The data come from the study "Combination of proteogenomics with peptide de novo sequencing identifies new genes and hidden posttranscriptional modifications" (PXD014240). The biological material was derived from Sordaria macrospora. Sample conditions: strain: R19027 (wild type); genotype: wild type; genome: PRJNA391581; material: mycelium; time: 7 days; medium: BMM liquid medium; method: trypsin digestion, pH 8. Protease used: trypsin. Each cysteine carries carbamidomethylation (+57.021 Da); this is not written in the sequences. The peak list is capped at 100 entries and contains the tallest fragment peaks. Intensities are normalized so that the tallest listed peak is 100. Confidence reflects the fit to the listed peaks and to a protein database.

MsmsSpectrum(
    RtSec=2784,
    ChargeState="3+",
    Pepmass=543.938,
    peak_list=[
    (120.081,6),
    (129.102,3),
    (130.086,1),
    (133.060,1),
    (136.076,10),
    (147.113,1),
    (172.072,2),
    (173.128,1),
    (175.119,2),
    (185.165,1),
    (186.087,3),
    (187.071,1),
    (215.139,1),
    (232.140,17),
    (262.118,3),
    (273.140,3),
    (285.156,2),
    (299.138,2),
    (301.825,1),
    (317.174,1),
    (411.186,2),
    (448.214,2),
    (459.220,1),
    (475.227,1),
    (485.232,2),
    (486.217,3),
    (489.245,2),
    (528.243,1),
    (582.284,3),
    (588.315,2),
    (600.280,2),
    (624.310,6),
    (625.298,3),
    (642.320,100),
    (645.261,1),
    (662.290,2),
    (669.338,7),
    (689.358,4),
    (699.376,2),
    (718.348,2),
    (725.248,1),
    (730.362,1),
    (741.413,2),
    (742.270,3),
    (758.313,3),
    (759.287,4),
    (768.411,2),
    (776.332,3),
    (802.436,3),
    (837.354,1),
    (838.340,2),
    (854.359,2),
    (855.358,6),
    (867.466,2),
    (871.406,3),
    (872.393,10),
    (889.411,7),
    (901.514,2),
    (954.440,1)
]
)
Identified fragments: 175.119 (y1), 232.140 (y2), 448.214 (y4), 273.140 (y5²⁺), 642.320 (y6), 172.072 (b2), 662.290 (b6), 776.332 (b7), 889.411 (b8), 528.243 (y5-NH3), 624.310 (y6-H2O), 625.298 (y6-NH3), 645.261 (b6-NH3), 871.406 (b8-H2O), 872.393 (b8-NH3), 262.118 (int NF), 411.186 (int PPTD), 489.245 (int NFNL), 120.081 (Imm-F)
Peptide call: GNTQNFNLVPPTDGR
Confidence in the match: 0.99
Mods: none | Formula: C69H108N22O24 | Share of listed intensity explained: 65% | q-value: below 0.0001 | Source protein: Protein transport protein sec16 (SMACR_02664, A0A8S9A4I7) | Protein positions: 1030-1044 | Organism: Sordaria macrospora | Measured neutral mass: 1628.792 Da | Order taken from the database: G1-N2, T3-F6, T12-D13